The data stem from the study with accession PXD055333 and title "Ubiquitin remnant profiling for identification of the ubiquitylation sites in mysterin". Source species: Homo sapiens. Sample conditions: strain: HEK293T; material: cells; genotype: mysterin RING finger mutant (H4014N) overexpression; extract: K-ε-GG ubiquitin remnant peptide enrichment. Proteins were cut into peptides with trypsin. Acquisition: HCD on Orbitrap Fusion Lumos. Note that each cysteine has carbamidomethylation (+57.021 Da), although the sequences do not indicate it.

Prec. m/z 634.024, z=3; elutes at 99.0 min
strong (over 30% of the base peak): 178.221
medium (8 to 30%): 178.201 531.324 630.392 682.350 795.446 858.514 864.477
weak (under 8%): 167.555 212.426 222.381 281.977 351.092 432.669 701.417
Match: (pyro)-QSK(gg)QLLQLYLQALEK [very likely]
Monoisotopic mass: 1899.0466 Da | Intensity explained: 18% | Backbone bonds with an ion: 4 of 14 | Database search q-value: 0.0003 | Protein: DNA fragmentation factor subunit alpha (DFFA, O00273) | Species: Homo sapiens
Interpreted peaks:
b5	682.350
y6	701.417
b6	795.446
y7	864.477